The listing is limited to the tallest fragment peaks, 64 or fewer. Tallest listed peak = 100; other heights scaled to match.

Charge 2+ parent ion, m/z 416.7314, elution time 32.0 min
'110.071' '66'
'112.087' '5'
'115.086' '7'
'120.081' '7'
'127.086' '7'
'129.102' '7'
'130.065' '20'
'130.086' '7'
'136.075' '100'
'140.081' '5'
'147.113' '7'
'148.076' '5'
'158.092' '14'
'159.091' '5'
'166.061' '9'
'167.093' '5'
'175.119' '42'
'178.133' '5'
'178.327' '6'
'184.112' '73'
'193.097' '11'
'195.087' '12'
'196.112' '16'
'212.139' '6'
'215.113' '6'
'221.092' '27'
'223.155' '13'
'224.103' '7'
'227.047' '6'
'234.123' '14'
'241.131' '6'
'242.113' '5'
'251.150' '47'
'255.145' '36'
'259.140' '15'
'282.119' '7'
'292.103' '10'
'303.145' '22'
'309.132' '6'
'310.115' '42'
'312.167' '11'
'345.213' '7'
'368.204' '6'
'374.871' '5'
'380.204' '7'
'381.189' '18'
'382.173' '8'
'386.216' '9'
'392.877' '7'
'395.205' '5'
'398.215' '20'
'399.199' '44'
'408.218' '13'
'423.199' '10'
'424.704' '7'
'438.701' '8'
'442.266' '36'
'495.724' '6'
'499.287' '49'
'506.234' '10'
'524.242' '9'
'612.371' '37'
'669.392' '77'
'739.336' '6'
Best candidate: YGLGPPTK (99%)
PTMs: none
Elemental formula: C39H61N9O11
Monoisotopic mass: 831.4491 Da
Mass error: -1.0 ppm
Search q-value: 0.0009
Ion assignments: {"147.113": "y1", "345.213": "y3", "442.266": "y4", "499.287": "y5", "612.371": "y6", "669.392": "y7", "221.092": "b2", "129.102": "y1-H2O", "130.086": "y1-NH3", "193.097": "a2", "408.218": "precursor-NH3++", "136.075": "imm(Y)"}

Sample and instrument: Organisms in this study: Yarrowia lipolytica and Rhodotorula toruloides. Experimental condition: strain: IFO0880; material: cells; method: label-free data-dependent acquisition, Orbitrap Fusion Lumos. The digestion used trypsin. The fragments were produced by HCD.